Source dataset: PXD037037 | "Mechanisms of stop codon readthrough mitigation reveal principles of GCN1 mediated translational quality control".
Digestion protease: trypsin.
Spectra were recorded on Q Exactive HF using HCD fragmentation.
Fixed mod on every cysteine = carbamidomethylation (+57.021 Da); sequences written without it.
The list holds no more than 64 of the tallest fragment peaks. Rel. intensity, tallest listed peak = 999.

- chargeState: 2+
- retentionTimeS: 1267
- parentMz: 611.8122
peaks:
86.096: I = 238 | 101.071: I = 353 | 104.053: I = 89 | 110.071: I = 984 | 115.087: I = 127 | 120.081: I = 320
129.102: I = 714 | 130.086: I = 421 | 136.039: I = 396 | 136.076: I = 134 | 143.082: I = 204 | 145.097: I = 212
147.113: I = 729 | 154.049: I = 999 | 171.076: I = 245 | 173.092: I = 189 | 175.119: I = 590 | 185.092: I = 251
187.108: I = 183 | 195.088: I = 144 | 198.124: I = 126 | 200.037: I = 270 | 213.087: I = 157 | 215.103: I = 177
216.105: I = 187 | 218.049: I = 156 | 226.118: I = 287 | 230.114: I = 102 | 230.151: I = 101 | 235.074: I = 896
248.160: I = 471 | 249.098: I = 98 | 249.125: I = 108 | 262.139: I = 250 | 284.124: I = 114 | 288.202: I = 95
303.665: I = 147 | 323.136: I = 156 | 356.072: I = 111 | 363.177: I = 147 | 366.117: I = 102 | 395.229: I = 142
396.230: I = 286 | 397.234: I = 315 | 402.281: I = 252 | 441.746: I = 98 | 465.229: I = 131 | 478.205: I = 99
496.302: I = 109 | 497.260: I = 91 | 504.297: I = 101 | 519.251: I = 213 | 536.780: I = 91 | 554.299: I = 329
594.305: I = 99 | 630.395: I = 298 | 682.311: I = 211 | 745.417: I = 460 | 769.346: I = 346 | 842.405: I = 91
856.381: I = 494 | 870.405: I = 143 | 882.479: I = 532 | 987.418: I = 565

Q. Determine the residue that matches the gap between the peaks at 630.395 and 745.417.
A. Gap of 115.022 observed, consistent with residue mass 115.027 for aspartate (D).

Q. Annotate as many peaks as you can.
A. 147.113 [y1 +K], 402.281 [y3 +RV], 630.395 [y5 +LD], 745.417 [y6 +D], 882.479 [y7 +H], 441.746 [y7²⁺], 554.299 [y9²⁺ +PQ], 213.087 [b2 +DP], 478.205 [b4 +QH], 129.102 [y1-H2O], 130.086 [y1-NH3], 497.260 [y8-NH3²⁺], 323.136 [b3-H2O], 185.092 [a2], 363.177 [int. PQH], 86.096 [Imm-L/I], 101.071 [Imm-Q], 110.071 [Imm-H]

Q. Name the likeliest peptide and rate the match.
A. DPQHDLDRVK, 99%

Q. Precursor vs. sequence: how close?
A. Expected m/z 611.8124; deviation -0.3 ppm.